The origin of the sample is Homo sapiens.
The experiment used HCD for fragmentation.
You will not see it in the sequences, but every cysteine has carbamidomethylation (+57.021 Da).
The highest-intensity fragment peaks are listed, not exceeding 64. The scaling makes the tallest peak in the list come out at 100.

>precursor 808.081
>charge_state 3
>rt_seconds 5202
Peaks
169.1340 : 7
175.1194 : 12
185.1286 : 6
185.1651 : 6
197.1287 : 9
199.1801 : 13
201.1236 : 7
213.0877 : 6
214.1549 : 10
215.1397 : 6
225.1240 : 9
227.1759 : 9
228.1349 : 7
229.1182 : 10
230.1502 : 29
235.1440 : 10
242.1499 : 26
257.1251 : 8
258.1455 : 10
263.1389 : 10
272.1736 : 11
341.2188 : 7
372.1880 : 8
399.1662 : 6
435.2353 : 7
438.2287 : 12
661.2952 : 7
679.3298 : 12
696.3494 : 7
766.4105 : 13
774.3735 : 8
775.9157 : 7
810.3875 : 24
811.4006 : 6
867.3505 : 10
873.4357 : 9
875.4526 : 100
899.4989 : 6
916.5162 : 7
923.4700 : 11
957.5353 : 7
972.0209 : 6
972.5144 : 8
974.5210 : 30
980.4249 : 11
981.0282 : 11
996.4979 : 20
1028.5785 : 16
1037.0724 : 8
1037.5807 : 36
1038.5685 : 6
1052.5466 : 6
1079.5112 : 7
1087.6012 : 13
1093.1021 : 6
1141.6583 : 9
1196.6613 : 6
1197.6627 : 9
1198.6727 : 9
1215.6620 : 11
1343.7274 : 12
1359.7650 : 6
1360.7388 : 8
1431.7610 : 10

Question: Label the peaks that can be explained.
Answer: 175.1194 y1, 201.1236 a2, 229.1182 b2, 341.2188 LVQ internal, 438.2287 y7++, 679.3298 y5, 867.3505 b7, 875.4526 y7, 974.5210 y8, 1079.5112 b9, 1087.6012 y9, 1215.6620 y10, 1343.7274 y11

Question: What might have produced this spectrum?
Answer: LDN[Deamidated]CTYVLVQQIVPVYGHFR, probability 98%

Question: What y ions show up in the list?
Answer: y1, y5, y7, y8, y9, y10 and y11.

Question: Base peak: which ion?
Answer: The signal at m/z 875.4526 corresponds to y7, namely the last 7 residues (PVYGHFR), charge 1+.